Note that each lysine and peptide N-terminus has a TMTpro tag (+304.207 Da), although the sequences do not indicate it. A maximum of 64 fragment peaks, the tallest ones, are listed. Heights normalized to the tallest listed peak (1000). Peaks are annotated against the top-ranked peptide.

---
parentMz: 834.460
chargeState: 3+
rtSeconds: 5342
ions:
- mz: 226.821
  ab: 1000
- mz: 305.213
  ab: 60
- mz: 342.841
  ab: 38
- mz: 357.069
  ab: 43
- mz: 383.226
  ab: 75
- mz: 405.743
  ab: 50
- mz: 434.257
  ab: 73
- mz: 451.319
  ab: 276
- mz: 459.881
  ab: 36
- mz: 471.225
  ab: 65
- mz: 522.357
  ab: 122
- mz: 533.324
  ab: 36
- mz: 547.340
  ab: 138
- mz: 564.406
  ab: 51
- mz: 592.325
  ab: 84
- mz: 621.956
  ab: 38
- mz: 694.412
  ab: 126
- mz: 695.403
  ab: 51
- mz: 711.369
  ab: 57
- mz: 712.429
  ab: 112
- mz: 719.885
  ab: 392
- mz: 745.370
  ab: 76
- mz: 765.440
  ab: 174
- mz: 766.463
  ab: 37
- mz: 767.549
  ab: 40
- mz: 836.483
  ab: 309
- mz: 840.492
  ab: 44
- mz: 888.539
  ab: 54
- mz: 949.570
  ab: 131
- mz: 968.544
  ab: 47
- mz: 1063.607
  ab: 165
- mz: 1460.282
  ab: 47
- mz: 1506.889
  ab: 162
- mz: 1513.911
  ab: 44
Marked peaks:
* 451.319 = y_1 +K
* 522.357 = y_2 +A
* 712.429 = y_3 +W[Trp->Kynurenin]
* 840.492 = y_4 +Q
* 968.544 = y_5 +Q
* 719.885 = y_9++
* 434.257 = b_1 +E
* 547.340 = b_2 +L
* 694.412 = b_3 +F
* 765.440 = b_4 +A
* 836.483 = b_5 +A
* 949.570 = b_6 +L
* 1063.607 = b_7 +N
* 695.403 = y_3-NH3
* 711.369 = y_9-NH3++
* 471.225 = internal PPFE
* 305.213 = tag ion
What it could be:
* ELFAALNPPFEQQW[Trp->Kynurenin]AK - 90%
Modified residues: oxidation to kynurenine on W14 | Molecular formula: C105[13C]14H179N23[15N]4O31 | Calculated monoisotopic mass: 2500.3611 Da | Intensity explained: 55% | Bonds covered: 12 of 15 | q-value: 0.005

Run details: The protease here was trypsin. Acquisition instrument: Orbitrap Fusion Lumos.